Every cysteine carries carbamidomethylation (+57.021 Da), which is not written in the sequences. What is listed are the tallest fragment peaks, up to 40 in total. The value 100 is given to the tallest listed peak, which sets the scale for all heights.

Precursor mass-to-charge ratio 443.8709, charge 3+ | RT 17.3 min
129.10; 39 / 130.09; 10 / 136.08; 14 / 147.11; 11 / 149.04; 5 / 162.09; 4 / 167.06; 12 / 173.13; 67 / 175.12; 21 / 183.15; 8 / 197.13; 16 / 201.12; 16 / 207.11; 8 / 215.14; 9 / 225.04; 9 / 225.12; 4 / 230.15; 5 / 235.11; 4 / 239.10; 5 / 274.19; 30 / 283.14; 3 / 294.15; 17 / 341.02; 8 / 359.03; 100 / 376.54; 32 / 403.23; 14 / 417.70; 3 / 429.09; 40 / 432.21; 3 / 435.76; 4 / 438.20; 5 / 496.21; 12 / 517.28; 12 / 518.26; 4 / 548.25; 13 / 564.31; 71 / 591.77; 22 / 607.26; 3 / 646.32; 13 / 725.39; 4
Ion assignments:
mz,ion
147.11,y1
294.15,y2
496.21,y4
548.25,y9++
591.77,y10++
235.11,b2
417.70,b7++
129.10,y1-H2O
130.09,y1-NH3
230.15,y2-CH4SO
207.11,a2
438.20,precursor-NH3+++
Suggested sequence: FSDKEVQSDM(ox)K, 0.98
Monoisotopic mass: 1328.5918 Da
Mass error: -0.7 ppm
Explained intensity: 22%
Bond coverage: 5 of 10
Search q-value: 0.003
From protein: Heat shock cognate 70 kDa protein 1 (hspB, P36415)
Species: Dictyostelium discoideum

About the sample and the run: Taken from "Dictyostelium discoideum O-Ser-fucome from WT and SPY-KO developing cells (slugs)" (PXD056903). The sample derives from Dictyostelium discoideum. Conditions of this sample: strain: AX3; genotype: wild type; treatment: immunoprecipitation with anti-O-Ser-fucose antibody; extract: anti-FOS immunoprecipitate. Enzyme: trypsin. Acquisition: HCD on Q Exactive Plus.